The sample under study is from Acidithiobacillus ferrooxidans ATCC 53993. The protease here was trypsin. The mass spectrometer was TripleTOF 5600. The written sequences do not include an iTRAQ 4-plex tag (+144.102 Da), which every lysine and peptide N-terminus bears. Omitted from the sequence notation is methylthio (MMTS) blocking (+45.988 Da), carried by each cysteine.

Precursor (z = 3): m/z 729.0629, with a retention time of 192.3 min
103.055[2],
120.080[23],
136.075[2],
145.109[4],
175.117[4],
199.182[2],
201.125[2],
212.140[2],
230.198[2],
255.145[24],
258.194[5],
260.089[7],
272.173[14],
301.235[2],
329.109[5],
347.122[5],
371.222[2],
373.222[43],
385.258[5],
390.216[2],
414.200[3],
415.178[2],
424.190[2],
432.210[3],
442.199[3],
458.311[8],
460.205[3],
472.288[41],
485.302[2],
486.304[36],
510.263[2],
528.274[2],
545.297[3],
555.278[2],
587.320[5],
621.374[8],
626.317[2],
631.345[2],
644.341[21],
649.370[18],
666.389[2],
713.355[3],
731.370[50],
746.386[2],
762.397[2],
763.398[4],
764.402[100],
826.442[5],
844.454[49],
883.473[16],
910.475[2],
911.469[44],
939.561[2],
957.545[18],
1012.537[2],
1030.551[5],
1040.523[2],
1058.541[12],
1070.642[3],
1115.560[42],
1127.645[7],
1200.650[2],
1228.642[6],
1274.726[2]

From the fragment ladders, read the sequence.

The neutral mass is 2184.167 Da for the 3+ precursor at m/z 729.0629.

Here is the y series, read from the C-terminus and starting from water plus a proton (19.018):
y1 175.117: +156.099 = R
y2 272.173: +97.056 = P
y3 385.258: +113.085 = L/I
y4 472.288: +87.030 = S
y5 587.320: +115.032 = D
y6 644.341: +57.021 = G
y7 731.370: +87.029 = S
y8 844.454: +113.084 = L/I
y9 957.545: +113.091 = L/I
y11 1127.645: +170.100 = perhaps A + V, or G + L/I (order unknown)
y12 1274.726: +147.081 = F
Difference between MH+ and the last y ion: 910.45 = a gap (residues unknown)

Start at 1.007 (a proton) and follow the b series from the N-terminus:
b1 258.194: +257.187 = L/I with the terminal +144.10
b2 373.222: +115.028 = D
b3 486.304: +113.082 = L/I
b4 649.370: +163.066 = Y
b5 764.402: +115.032 = D
b6 911.469: +147.067 = F
b7 1058.541: +147.072 = F
b8 1115.560: +57.019 = G
b9 1228.642: +113.082 = L/I

The matched sequence, LDLYDFFGLILSGDSLPR, has a theoretical mass of 2184.159 Da. Caveat: nothing in these steps tells L from I.

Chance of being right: 99%
Assignments: b5 (764.40); y7 (731.37); y8 (844.45); b6 (911.47); b2 (373.22); b8 (1115.56); y4 (472.29); b3 (486.30); y2-NH3 (255.15); F immonium (120.08); y6 (644.34); b4 (649.37); y9 (957.55); a6 (883.47); y2 (272.17); b7 (1058.54); a3 (458.31); a4 (621.37); y11 (1127.65); SGD internal (260.09); b9 (1228.64); y5 (587.32); y8-H2O (826.44); SGDS internal (347.12); y3 (385.26); b1 (258.19); cleaved tag (145.11); y1 (175.12); y7-H2O (713.36); a1 (230.20); b5-H2O (746.39); a9 (1200.65); b7-H2O (1040.52); LS internal (201.13); Y immonium (136.08); y12 (1274.73)